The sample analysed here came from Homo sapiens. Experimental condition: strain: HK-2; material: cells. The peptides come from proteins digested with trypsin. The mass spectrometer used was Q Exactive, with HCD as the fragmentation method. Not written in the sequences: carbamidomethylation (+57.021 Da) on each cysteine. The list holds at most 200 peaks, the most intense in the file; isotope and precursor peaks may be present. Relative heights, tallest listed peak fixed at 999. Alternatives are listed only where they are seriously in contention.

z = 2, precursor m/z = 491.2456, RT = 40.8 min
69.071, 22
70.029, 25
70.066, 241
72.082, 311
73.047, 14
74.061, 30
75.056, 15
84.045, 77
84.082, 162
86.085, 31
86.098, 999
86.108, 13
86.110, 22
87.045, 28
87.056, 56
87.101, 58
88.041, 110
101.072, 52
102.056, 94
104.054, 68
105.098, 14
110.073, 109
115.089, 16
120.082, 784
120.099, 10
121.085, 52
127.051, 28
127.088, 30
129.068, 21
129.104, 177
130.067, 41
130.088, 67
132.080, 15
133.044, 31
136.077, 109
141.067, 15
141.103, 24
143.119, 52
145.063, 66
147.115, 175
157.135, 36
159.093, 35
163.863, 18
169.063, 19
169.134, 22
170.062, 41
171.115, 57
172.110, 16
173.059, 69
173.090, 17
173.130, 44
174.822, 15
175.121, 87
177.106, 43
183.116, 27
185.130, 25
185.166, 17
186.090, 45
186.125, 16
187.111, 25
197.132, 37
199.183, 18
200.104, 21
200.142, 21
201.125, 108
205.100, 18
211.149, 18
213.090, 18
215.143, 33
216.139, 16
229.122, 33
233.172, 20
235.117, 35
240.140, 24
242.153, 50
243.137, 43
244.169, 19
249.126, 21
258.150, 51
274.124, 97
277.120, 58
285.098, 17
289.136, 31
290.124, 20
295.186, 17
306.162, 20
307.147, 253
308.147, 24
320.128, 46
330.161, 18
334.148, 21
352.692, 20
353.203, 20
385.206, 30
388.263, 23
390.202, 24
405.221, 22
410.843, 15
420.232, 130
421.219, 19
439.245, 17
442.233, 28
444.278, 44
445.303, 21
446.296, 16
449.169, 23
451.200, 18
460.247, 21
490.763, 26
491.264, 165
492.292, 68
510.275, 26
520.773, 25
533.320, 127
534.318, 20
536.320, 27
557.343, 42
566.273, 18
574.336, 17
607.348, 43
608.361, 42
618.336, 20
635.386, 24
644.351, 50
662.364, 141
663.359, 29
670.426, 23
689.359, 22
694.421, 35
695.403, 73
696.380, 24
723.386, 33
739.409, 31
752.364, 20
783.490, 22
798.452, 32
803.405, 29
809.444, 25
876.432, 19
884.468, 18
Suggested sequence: DGFEIICK (confident, 99%)
Modifications: only the fixed ones | Calculated monoisotopic mass: 980.4637 Da | Precursor error: +13.2 ppm | Matched intensity: 51% | Bonds covered: 6 of 7 | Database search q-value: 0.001 | Source protein: Lysine-specific demethylase 3B (KDM3B, Q7LBC6) | Organism: Homo sapiens
Explained peaks: imm E-H2O = 84.045, imm K-NH3 = 84.082, imm L/I = 86.098, a1 = 88.041, imm E = 102.056, imm F = 120.082, imm F iso1 = 121.085, y1-H2O = 129.104, y1-NH3 = 130.088, imm C(cam) = 133.044, a2 = 145.063, y1 = 147.115, b2 = 173.059, GF-CO internal = 177.106, GF internal = 205.100, EI-CO internal = 215.143, EI internal = 243.137, FE-CO internal = 249.126, IC internal = 274.124, FE internal = 277.120, y2-H2O = 289.136, y2-NH3 = 290.124, y2 = 307.147, y2 iso1 = 308.147, b3 = 320.128, y6++ = 405.221, y3 = 420.232, b4 = 449.169, y4 = 533.320, y4 iso1 = 534.318, y5-H2O = 644.351, y5 = 662.364, y6 = 809.444